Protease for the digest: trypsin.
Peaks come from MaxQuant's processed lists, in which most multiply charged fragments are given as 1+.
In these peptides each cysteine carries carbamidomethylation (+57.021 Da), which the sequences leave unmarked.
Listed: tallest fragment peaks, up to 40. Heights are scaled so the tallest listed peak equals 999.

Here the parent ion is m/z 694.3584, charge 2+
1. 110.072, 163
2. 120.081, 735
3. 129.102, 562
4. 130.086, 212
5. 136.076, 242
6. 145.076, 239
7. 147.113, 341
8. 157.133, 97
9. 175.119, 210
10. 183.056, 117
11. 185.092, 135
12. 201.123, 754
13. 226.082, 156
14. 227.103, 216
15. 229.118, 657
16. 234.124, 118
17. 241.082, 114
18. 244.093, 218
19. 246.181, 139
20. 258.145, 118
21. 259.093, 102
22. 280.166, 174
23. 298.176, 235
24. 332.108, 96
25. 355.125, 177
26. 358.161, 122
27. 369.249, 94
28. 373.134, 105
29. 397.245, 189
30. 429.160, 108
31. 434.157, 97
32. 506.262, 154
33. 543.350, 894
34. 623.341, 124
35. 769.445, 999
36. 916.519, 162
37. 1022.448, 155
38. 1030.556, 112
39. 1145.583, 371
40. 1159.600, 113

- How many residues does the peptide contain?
  12 residues in total.

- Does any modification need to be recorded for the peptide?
  No modification to report.

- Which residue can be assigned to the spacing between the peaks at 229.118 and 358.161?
  Between the peaks lies a gap of 129.043, matching glutamate (E), for which the residue mass is 129.043.

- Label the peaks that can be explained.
  y1 +K = 147.113, y2 +V = 246.181, y5 +PSI = 543.350, y7 +PE = 769.445, y8 +F = 916.519, y9 +N = 1030.556, y10 +E = 1159.600, b2 +VE = 229.118, b3 +E = 358.161, y1-H2O = 129.102, y1-NH3 = 130.086, a2 = 201.123, internal PS = 185.092, internal EN-H2O = 226.082, internal PE = 227.103, internal EE-H2O = 241.082, internal EN = 244.093, internal EE = 259.093, internal PSI-H2O = 280.166, internal PSI = 298.176, internal EEN-H2O = 355.125, internal EEN = 373.134, internal PSIV = 397.245, internal PEPSIV = 623.341, Imm-F = 120.081

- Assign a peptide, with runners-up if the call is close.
  VEENFPEPSIVK, 99%

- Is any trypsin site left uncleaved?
  Zero missed sites.

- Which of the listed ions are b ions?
  b2 and b3.

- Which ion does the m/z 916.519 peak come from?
  m/z 916.519 corresponds to y8, i.e. the last 8 residues (FPEPSIVK), charge 1+.